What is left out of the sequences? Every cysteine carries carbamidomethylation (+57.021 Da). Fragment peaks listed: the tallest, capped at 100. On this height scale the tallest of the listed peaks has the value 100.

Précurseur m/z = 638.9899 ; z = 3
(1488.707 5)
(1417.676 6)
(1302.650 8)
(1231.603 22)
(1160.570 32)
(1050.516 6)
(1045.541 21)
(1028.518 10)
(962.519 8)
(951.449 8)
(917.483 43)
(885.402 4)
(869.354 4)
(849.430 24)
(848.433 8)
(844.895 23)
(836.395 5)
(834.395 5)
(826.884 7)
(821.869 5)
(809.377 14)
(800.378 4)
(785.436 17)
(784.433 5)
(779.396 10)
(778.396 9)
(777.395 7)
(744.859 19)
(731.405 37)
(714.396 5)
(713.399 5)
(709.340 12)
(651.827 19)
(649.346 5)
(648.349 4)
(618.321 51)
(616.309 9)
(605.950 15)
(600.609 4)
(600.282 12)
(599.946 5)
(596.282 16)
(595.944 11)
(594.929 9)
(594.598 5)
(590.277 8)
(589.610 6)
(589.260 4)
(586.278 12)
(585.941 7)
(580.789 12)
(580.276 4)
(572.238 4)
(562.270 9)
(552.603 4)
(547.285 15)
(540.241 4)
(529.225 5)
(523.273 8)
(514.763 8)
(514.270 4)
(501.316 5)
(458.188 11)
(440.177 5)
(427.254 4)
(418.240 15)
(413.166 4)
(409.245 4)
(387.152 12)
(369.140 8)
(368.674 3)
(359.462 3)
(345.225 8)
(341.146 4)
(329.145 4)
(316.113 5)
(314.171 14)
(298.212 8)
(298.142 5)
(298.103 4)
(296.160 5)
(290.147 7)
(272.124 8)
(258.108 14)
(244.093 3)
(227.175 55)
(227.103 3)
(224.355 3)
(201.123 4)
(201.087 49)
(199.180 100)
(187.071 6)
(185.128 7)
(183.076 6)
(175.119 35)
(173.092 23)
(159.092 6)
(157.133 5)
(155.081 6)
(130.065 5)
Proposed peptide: LLAEADAADQWIAEKDR
Chance of being right: 99%
Mods: none
Molecular formula: C83H131N23O29
Precursor error: -0.2 ppm
Backbone bonds with an ion: 15 of 16
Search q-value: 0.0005
Neutral mass: 1913.948 Da
Fragment matches: 199.180 (a2); 227.175 (b2); 618.321 (y5); 201.087 (internal-AE); 917.483 (y7); 731.405 (y6); 175.119 (y1); 1160.570 (y9); 173.092 (internal-AE-CO); 844.895 (y15²⁺); 1231.603 (y10); 1045.541 (y8); 744.859 (y13²⁺); 651.827 (y11²⁺); 418.240 (y3); 547.285 (y4); 314.171 (internal-LAE); 809.377 (y14²⁺); 258.108 (internal-ADA); 580.789 (y9²⁺); 709.340 (y12²⁺); 387.152 (internal-AEAD); 1028.518 (y8-NH3); 616.309 (y10²⁺); 514.763 (y8-NH3²⁺); 272.124 (internal-AEA); 1302.650 (y11); 298.212 (b3); 523.273 (y8²⁺); 290.147 (y2); 185.128 (internal-LA); 1417.676 (y12); 187.071 (internal-AD); 159.092 (W immonium); 183.076 (internal-AE-H2O); 713.399 (y6-H2O); 836.395 (y15-NH3²⁺); 296.160 (internal-LAE-H2O); 157.133 (internal-LA-CO); 1488.707 (y13); 316.113 (internal-EAD); 329.145 (internal-ADAA); 800.378 (y14-H2O²⁺); 298.103 (internal-EAD-H2O); 409.245 (b4-H2O); 514.270 (y8-H2O²⁺); 427.254 (b4); 244.093 (internal-DQ)

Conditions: Proteins were subjected to digestion with trypsin. Instrument = Orbitrap Fusion.